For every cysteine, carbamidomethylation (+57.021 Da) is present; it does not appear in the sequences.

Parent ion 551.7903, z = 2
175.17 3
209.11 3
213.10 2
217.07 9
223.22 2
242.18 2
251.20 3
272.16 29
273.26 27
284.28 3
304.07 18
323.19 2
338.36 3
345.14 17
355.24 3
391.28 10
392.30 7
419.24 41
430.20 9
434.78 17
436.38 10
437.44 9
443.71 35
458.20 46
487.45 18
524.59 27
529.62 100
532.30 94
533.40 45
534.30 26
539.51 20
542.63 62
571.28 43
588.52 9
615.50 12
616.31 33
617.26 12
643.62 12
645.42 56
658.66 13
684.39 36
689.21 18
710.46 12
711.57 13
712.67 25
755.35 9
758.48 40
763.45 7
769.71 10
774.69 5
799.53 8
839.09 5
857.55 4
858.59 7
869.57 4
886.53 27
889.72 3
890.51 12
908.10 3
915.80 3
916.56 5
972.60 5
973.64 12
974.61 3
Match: SEQLILDER (confident)
Modified residues: none
Protein: Small heat shock protein Hsp20 (NWMN_2287, A0A0H3KET3)
Protein positions: 84-92
Protein's organism: Staphylococcus aureus
Peak identities: y1 at 175.17 | b2 at 217.07 | y2 at 304.07 | y5 2+ at 323.19 | b3 at 345.14 | y3 at 419.24 | a4 at 430.20 | y7-H2O 2+ at 434.78 | y7 2+ at 443.71 | b4 at 458.20 | y4 at 532.30 | precursor-H2O 2+ at 542.63 | b5 at 571.28 | y5 at 645.42 | b6 at 684.39 | y6 at 758.48 | b7 at 799.53 | y7-NH3 at 869.57 | y7 at 886.53

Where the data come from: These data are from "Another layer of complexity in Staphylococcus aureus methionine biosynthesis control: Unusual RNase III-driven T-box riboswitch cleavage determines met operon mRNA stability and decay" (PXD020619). Sampled organism(s): Staphylococcus aureus subsp. aureus str. Newman. Conditions of this sample: strain: Newman; material: cells; medium: chemically defined medium without methionine; treatment: methionine addition after methionine deprivation; dose: 10 mM methionine. The sample was digested using trypsin. Fragment m/z values are accurate only to about 0.5.